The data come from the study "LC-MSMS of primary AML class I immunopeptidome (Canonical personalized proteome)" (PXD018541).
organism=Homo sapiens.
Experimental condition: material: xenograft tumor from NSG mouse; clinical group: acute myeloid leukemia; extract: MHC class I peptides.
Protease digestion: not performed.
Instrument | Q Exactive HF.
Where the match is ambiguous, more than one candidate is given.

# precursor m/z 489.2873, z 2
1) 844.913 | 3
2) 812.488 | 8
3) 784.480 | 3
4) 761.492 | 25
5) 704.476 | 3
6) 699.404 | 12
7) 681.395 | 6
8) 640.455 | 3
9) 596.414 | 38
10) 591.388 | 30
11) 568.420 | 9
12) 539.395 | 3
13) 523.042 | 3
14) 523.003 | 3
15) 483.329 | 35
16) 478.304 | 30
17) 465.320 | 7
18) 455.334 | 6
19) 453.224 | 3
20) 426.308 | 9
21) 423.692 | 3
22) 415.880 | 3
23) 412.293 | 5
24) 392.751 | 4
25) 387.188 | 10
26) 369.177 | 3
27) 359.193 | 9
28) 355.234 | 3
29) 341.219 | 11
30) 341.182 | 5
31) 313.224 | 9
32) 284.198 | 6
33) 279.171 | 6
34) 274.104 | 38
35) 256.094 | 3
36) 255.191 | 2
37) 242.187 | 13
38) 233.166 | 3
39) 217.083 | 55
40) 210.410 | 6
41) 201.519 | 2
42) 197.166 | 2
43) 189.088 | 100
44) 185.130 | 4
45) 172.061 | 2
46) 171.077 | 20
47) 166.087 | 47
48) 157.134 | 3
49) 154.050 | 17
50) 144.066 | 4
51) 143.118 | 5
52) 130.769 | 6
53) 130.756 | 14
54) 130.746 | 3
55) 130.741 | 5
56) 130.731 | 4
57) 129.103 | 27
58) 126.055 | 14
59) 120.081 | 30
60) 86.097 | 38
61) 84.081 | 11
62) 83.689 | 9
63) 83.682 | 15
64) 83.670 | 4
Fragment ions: 84.081 [Imm-K-NH3]; 86.097 [Imm-L/I]; 120.081 [Imm-F]; 157.134 [int. AL-CO]; 166.087 [y1]; 185.130 [int. AL]; 189.088 [a2]; 217.083 [b2]; 242.187 [int. IK]; 256.094 [b3-H2O]; 274.104 [b3]; 279.171 [y2]; 284.198 [int. GLI]; 313.224 [int. IKA]; 359.193 [a4]; 369.177 [b4-H2O]; 387.188 [b4]; 412.293 [int. GLIK]; 426.308 [int. LIKA]; 478.304 [y4]; 591.388 [y5]; 681.395 [b7-H2O]; 699.404 [b7]; 704.476 [y6]; 761.492 [y7]; 812.488 [b8]
Proposed sequence: SEGLIKALF
How sure: almost certain, 99%
Calculated monoisotopic mass: 976.5593 Da
Intensity explained: 62%
Bond coverage: 6 of 8
Protein match: Exosome RNA helicase MTR4 (MTREX, P42285)
Position in protein: 472-480
Taxon: Homo sapiens